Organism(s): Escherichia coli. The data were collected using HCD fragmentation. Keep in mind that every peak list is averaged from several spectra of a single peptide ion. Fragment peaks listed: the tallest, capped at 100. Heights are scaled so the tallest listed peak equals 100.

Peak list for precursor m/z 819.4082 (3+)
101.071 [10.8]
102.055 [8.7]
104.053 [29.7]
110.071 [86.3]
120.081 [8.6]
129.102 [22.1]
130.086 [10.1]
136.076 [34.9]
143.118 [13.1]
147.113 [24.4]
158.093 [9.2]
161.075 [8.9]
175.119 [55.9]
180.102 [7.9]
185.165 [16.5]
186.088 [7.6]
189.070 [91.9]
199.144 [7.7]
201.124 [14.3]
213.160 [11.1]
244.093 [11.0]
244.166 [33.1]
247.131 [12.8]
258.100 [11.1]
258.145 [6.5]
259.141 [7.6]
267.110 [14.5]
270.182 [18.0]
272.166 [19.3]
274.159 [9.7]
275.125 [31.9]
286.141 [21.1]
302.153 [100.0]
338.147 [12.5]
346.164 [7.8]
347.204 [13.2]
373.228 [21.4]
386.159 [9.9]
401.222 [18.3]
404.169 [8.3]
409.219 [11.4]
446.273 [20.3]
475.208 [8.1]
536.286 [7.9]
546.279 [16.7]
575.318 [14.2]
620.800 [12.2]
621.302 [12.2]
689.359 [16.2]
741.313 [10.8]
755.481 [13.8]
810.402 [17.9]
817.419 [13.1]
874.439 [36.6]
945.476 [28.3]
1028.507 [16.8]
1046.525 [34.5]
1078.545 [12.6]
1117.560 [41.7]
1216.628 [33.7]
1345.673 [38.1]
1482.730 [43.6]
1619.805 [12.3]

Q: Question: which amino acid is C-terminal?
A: It is arginine (R).

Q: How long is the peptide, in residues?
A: Its length is 23 residues.

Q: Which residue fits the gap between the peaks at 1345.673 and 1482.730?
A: The difference is 137.057, which corresponds to histidine (H), residue mass 137.059.

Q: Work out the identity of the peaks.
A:
* 175.119 = y1
* 347.204 = y3
* 446.273 = y4
* 575.318 = y5
* 689.359 = y6
* 817.419 = y7
* 874.439 = y8
* 945.476 = y9
* 1046.525 = y10
* 1117.560 = y11
* 1216.628 = y12
* 1345.673 = y13
* 1482.730 = y14
* 1619.805 = y15
* 810.402 = y15(2+)
* 1028.507 = y19(2+)
* 189.070 = b2
* 302.153 = b3
* 401.222 = b4
* 620.800 = b11(2+)
* 158.093 = y1-NH3
* 259.141 = y2-NH3
* 161.075 = a2
* 274.159 = a3
* 373.228 = a4
* 185.165 = int LV-CO
* 186.088 = int GQ
* 199.144 = int VV
* 213.160 = int LV
* 244.093 = int NE
* 247.131 = int HH-CO
* 267.110 = int HE
* 270.182 = int GLV
* 272.166 = int VAT
* 275.125 = int HH
* 338.147 = int EAH
* 346.164 = int AHH
* 386.159 = int HHE-H2O
* 404.169 = int HHE
* 475.208 = int EAHH
* 101.071 = imm(Q)
* 102.055 = imm(E)
* 104.053 = imm(M)
* 110.071 = imm(H)
* 621.302 = b11(2+) 13C

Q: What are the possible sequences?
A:
  MGLVVEAHHHEVATAGQNEVATR: high